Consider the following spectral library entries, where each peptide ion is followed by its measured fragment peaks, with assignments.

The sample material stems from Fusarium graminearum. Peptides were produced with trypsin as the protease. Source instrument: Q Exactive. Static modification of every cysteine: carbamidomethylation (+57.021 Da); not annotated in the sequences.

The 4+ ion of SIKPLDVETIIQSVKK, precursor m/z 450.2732
128.107 6
129.103 100 y(1)-H2O
130.087 8 y(1)-NH3
131.118 3
140.071 7
142.123 3
143.119 3
147.113 14 y(1)
173.129 85 a(2)
183.150 10 internal-PL-CO
185.093 6
187.109 17 internal-SV
187.145 65 internal-TI-CO
195.078 3
198.087 4 internal-QS-H2O
199.181 10 internal-II-CO
201.124 22 b(2)
203.103 4 internal-ET-CO
211.144 7 internal-PL
213.088 13 internal-ET-H2O
215.104 5 internal-DV
215.139 14 internal-TI
216.098 4 internal-QS
226.155 4 internal-KP
227.177 4 internal-II
228.171 7 internal-VK
229.119 8 internal-LD
231.098 7 internal-ET
242.151 13 internal-IQ
256.185 9
257.198 7 y(2)-H2O
275.208 28 y(2)
280.167 7
286.674 5 y(5)-NH3 2+
297.156 7 internal-QSV-H2O
298.179 3
308.161 6
311.173 8 internal-IQS-H2O
311.244 13
312.152 4
315.168 5 internal-QSV
321.231 3
326.172 45 internal-PLD
327.697 5 b(6) 2+
329.183 8 internal-IQS
329.221 5 b(3)
334.214 3
339.241 7 internal-IKP
351.730 16 y(6) 2+
374.278 7 y(3)
397.245 6
408.271 9 y(7) 2+
409.250 3 b(4)-NH3
410.239 8
411.263 4
425.242 14 internal-PLDV
426.283 5
436.255 5
437.245 4
439.255 3
443.263 4 internal-QSVK
444.248 6
454.267 35 internal-KPLD
458.796 10 y(8) 2+
461.311 40 y(4)
480.323 3
505.308 4
507.332 4
508.325 3
514.314 11 y(9)-H2O 2+
523.322 5 y(9) 2+
539.358 6 b(5)
553.337 18
554.349 8
555.340 3
571.357 18 y(5)-H2O
572.344 33 y(5)-NH3
589.369 49 y(5)
595.345 4
636.375 7 b(6)-H2O
637.337 3
654.384 57 b(6)
664.374 2
667.417 4
682.379 10
684.455 4
685.442 5
702.453 87 y(6)
735.434 3 y(13) 2+
753.453 12 b(7)
765.414 8
783.428 11
815.538 17 y(7)
878.498 3
882.508 4
883.498 3
896.511 4
916.583 9 y(8)
965.526 3 b(9)-H2O
1045.622 5 y(9)
Chance of being right: 99%